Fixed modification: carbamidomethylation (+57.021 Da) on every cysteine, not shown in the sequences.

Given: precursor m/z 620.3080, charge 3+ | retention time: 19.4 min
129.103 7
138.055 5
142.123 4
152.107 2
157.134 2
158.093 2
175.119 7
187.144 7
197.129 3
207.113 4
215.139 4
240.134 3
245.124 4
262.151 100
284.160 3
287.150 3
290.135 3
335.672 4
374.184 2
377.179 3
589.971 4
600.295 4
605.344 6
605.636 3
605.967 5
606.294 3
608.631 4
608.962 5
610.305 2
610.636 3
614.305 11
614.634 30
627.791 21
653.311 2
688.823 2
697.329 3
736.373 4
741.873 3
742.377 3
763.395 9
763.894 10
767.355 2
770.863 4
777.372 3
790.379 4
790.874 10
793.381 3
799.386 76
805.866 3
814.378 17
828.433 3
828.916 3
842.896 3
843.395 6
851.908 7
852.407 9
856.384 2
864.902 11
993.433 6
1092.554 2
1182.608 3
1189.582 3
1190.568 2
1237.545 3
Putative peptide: LTSFRPAACANHRDSR
Posterior probability: 90%
PTMs: only the fixed ones
Formula: C76H123N29O24S
Calculated monoisotopic mass: 1857.9016 Da
Precursor mass error: +0.3 ppm
Intensity explained: 71%
Bonds covered: 6 of 15
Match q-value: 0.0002
Ion assignments: 158.09: y1-NH3, 175.12: y1, 187.14: a2, 197.13: b2-H2O, 215.14: b2, 240.13: internal-PAA, 245.12: y2-NH3, 262.15: y2, 284.16: b3-H2O, 335.67: y5++, 377.18: y3, 605.34: b5, 614.31: p-H2O+++, 614.63: p-NH3+++, 627.79: y11++, 653.31: y5-NH3, 697.33: y12-NH3++, 741.87: b13++, 742.38: b13++ isotope, 767.36: y6-NH3, 770.86: y13-NH3++, 790.38: b14-H2O++, 790.87: b14-NH3++, 799.39: b14++, 814.38: y14-NH3++, 842.90: b15++, 864.90: y15-NH3++, 1189.58: b11, 1237.55: y11-NH3

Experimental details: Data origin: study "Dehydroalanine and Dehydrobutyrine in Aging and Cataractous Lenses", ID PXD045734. Organism: Homo sapiens. Recorded for this sample: material: lens fiber cells; extract: urea-insoluble fraction. Enzyme used for proteolysis: trypsin. Instrument: Q Exactive; fragmentation: HCD.